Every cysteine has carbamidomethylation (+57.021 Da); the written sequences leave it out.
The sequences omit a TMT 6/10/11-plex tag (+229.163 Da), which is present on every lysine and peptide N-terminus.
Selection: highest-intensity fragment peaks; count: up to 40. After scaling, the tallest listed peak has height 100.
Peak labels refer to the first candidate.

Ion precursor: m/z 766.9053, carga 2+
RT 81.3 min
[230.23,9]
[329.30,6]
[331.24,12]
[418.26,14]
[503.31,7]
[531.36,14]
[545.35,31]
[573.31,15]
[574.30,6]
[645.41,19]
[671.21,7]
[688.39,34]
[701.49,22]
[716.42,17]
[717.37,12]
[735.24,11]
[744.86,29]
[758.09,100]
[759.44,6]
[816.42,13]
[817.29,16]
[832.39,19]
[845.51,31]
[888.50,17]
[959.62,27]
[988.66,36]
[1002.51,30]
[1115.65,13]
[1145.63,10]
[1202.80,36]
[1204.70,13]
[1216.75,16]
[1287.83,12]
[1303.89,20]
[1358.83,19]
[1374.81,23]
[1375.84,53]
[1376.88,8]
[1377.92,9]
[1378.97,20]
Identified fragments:
758.09,p-H2O(2+)
1202.80,y11
688.39,y6
845.51,b6
1002.51,y9
959.62,b7
645.41,b4
1358.83,b11
716.42,b5
888.50,y8
1216.75,b9
817.29,y7
531.36,b3
418.26,b2
1115.65,y10
1287.83,b10
331.24,b1
1145.63,b8
503.31,a3
574.30,y5
Matches:
1. TSLNAENWAAAR: very strong
Error: +0.9 ppm | Bonds covered: 11 of 11 | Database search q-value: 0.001 | Protein match: Transmembrane protein (PAPYR_2455, A0ABQ8UPB5) | Species: Paratrimastix pyriformis | Measured neutral mass: 1531.796 Da | Order not shown by the fragments: none

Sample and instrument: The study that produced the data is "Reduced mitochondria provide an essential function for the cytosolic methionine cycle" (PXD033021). Source organism: Paratrimastix pyriformis. Sample details: material: cells; tmt channels: differential centrifugation subcellular fractions (LOPIT). The protein sample was treated with trypsin for digestion. For these measurements the instrument was Orbitrap Fusion and fragmentation was done by CID. Fragment m/z values are accurate only to about 0.5.